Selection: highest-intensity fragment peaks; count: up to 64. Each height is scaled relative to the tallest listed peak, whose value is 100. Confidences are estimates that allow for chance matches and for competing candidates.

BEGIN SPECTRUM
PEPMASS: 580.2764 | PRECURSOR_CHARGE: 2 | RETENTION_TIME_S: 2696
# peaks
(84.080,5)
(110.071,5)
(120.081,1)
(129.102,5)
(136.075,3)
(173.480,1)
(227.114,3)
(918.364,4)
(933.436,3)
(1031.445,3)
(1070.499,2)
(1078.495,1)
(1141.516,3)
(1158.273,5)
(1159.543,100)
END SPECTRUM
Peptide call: KLSDYYYHA - 99%
Modified residues: none | Elemental formula: C55H74N12O16 | Calculated mass: 1158.5346 Da | Precursor error: +3.2 ppm | Explained intensity: 89% | Observed mass: 1158.538 Da | Order not fixed by the main ion series: S3-Y7
Peak assignments: 227.114 (y2 +HA), 918.364 (y7), 1031.445 (y8 +L), 933.436 (b7), 1070.499 (b8 +H), 1159.543 (p), 84.080 (Imm-K-NH3), 110.071 (Imm-H), 136.075 (Imm-Y)

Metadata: The specimen is from Homo sapiens. Sample details: run type: fraction series; strain: SK-N-MC expressing HLA-A*02:01; material: cells; health: Ewing sarcoma; treatment: untreated; extract: HLA class I peptides (bb7.2 immunoprecipitation); fraction: 6. Digestion enzyme: none used. Data acquired on Orbitrap Fusion.